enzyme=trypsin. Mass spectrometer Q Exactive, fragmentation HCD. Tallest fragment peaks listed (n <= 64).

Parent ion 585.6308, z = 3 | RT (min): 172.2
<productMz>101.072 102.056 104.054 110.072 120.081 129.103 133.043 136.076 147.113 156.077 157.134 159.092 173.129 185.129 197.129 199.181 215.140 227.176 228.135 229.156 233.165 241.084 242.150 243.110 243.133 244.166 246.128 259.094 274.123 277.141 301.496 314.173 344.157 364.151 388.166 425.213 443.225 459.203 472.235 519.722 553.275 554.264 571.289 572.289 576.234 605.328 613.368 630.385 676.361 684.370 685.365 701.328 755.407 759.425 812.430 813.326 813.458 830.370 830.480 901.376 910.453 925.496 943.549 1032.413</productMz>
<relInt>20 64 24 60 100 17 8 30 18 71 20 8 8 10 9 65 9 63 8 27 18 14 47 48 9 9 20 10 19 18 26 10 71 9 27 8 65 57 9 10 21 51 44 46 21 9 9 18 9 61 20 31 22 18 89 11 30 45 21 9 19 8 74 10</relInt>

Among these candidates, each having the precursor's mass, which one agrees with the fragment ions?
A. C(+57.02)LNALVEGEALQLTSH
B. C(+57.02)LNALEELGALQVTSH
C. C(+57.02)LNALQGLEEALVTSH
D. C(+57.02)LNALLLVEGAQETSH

B (C(+57.02)LNALEELGALQVTSH). In terms of matched b and y ions, the counts are 8 for A, 14 for B, 10 for C and 9 for D.

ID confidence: firm
Annotation:
812.43: y8
344.16: y3
156.08: y1
443.23: y4
102.06: E immonium
684.37: y6
110.07: H immonium
459.20: b4
554.26: y5-NH3
243.11: y2
242.15: int LQ
572.29: b5
830.37: b7
571.29: y5
701.33: b6
388.17: b3
755.41: y7
553.28: y5-H2O
101.07: Q immonium
157.13: int AL-CO
246.13: a2
274.12: b2
277.14: y5-H2O 2+
241.08: int EE-H2O
185.13: int AL
259.09: int EE
314.17: int ALE
215.14: int LE-CO
243.13: int LE
133.04: a1
228.14: int LN
425.21: y4-H2O